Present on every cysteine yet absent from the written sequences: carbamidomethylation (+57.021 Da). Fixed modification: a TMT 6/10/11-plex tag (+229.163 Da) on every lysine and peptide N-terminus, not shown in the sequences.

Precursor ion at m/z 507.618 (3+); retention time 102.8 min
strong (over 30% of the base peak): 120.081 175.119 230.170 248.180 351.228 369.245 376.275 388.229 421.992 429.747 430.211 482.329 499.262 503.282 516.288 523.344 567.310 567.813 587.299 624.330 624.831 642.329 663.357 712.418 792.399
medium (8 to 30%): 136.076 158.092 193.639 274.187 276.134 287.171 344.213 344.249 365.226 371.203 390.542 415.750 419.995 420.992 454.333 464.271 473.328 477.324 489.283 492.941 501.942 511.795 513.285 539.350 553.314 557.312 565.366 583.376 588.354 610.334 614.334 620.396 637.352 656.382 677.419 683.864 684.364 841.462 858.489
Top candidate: RLTEEFQNVR
Confidence in the match: 99%
Could also be: none
Modifications: only the fixed ones | Calculated monoisotopic mass: 1519.8310 Da | Bond coverage: 7 of 9 | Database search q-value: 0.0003 | From protein: rRNA methyltransferase 2, mitochondrial (MRM2, Q9UI43) | Location: 207-216 | Species: Homo sapiens | Measured neutral mass: 1519.832 Da | Residues whose order the peaks leave open: L2-E4
Ions assigned:
* 175.119 = y(1)
* 274.187 = y(2)
* 388.229 = y(3)
* 516.288 = y(4)
* 663.357 = y(5)
* 792.399 = y(6)
* 193.639 = b(1)^2
* 365.226 = b(4)^2
* 858.489 = b(5)
* 429.747 = b(5)^2
* 503.282 = b(6)^2
* 567.310 = b(7)^2
* 624.330 = b(8)^2
* 158.092 = y(1)-NH3
* 371.203 = y(3)-NH3
* 499.262 = y(4)-NH3
* 482.329 = b(2)-NH3
* 583.376 = b(3)-NH3
* 712.418 = b(4)-NH3
* 841.462 = b(5)-NH3
* 501.942 = parent-NH3^3
* 276.134 = int(FQ)
* 120.081 = imm(F)
* 230.170 = tag ion
* 567.813 = b(7)^2 M+1
* 624.831 = b(8)^2 M+1

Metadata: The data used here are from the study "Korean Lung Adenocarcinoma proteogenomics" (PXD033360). The sample was obtained from Homo sapiens. Conditions of this sample: material: lung tissue; clinical group: never-smoker lung adenocarcinoma without EGFR or ALK alteration; extract: tryptic peptides, high-pH reversed-phase fraction, global proteome; fraction: 10. The protease used was trypsin. Instrument used: Q Exactive. Fragmentation used: HCD.